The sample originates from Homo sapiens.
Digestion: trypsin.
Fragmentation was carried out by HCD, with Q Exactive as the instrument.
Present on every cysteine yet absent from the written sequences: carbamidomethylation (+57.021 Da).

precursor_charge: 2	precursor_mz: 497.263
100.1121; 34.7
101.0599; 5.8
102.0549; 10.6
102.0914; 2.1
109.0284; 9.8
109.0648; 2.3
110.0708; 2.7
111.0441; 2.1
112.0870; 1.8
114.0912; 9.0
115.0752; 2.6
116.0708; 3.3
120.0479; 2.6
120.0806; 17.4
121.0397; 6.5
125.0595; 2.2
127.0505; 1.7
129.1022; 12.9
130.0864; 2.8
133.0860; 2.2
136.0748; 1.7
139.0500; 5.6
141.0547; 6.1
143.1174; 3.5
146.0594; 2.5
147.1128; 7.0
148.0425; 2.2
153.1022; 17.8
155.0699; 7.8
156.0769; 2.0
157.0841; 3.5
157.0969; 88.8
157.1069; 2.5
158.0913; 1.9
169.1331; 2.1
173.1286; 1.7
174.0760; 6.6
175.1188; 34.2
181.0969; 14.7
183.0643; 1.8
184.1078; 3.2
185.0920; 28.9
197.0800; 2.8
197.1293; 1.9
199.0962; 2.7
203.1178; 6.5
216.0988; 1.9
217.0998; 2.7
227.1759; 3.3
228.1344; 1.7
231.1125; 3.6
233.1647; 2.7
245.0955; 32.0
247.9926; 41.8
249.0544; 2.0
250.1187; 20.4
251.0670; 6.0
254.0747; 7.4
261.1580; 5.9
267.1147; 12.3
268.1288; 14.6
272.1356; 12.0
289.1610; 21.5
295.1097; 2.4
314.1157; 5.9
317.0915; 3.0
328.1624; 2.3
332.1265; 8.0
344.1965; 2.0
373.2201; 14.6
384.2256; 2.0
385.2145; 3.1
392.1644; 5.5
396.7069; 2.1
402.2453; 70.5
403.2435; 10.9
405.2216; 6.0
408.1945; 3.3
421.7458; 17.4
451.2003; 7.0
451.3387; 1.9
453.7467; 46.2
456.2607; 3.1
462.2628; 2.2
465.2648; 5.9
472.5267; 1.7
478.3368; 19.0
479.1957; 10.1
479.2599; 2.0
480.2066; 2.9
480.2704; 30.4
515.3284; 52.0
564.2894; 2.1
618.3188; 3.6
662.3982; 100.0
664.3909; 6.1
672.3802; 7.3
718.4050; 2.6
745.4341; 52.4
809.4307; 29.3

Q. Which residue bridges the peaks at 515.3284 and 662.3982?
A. The separation is 147.0698, consistent with phenylalanine (F) at residue mass 147.0684.

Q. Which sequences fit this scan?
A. SPM[Oxidation]FIINR
Reliability: 0.99

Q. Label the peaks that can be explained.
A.
* 175.12 = y_1
* 289.16 = y_2
* 402.25 = y_3
* 515.33 = y_4
* 662.40 = y_5
* 809.43 = y_6
* 405.22 = y_6²⁺
* 453.75 = y_7²⁺
* 185.09 = b_2
* 332.13 = b_3
* 479.20 = b_4
* 157.11 = y_1-H2O
* 158.09 = y_1-NH3
* 272.14 = y_2-NH3
* 385.21 = y_3-NH3
* 745.43 = y_6-CH4SO
* 373.22 = y_6-CH4SO²⁺
* 396.71 = y_6-NH3²⁺
* 421.75 = y_7-CH4SO²⁺
* 268.13 = b_3-CH4SO
* 314.12 = b_3-H2O
* 157.10 = a_2
* 451.20 = a_4
* 465.26 = parent-CH4SO²⁺
* 217.10 = int. PM[Oxidation]-CO
* 227.18 = int. II
* 228.13 = int. IN
* 233.16 = int. FI-CO
* 245.10 = int. PM[Oxidation]
* 261.16 = int. FI
* 267.11 = int. M[Oxidation]F-CO
* 295.11 = int. M[Oxidation]F
* 392.16 = int. PM[Oxidation]F
* 408.19 = int. M[Oxidation]FI
* 112.09 = imm. R-NH3
* 120.08 = imm. F

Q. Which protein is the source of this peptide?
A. Desmoglein-1 (DSG1, Q02413), residues 206 to 213.

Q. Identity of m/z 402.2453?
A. The ion y_3 accounts for m/z 402.2453: the last 3 residues (INR), charge 1+.

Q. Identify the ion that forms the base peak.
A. m/z 662.3982 = y_5; the last 5 residues (FIINR), charge 1+.